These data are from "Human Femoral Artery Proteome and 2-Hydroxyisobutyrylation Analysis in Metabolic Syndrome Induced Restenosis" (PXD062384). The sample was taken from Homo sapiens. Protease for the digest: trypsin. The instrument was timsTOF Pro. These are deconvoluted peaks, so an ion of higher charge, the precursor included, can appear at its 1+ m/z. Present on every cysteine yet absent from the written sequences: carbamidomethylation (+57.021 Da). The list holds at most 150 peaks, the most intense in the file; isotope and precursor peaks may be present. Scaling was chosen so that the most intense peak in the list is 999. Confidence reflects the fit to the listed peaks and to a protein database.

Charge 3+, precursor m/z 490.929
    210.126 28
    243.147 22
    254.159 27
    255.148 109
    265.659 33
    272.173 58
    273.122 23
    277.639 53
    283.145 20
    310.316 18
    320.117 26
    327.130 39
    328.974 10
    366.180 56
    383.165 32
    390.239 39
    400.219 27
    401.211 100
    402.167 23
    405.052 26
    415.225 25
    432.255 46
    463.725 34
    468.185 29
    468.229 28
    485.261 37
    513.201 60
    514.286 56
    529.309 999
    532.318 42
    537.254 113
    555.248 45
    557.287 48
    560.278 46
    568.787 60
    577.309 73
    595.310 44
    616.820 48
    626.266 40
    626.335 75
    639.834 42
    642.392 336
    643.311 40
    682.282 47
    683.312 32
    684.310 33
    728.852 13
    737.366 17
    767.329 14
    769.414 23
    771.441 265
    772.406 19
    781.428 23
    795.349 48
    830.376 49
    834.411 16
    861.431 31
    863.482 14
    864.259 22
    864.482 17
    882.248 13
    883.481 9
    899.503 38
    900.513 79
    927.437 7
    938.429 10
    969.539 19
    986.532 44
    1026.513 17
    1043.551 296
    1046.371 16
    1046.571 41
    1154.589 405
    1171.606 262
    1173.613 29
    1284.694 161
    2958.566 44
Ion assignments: y3+ +REK (432.255) | y4+ +P (529.309) | y5+ +L (642.392) | y6+ +E (771.441) | y7+ +Q (899.503) | y8+ +S (986.532) | y9+ +G (1043.551) | y10+ +Q (1171.606) | y11+ +L (1284.694) | y3-NH3+ (415.225) | y9-NH3+ (1026.513) | y10-NH3+ (1154.589) | y10-H2O++ (577.309) | b4-NH3+ (468.229) | b5-NH3+ (555.248) | b6-NH3+ (683.312) | a2+ (272.173) | p-NH3+++ (485.261) | internal-QGS (273.122)
Interpretation: WLQGSQELPREK
Reliability: 0.99
Lower-ranked matches: none in contention
Modified residues: none
Observed mass: 1469.765 Da
Stretches of unproven order: R10-K12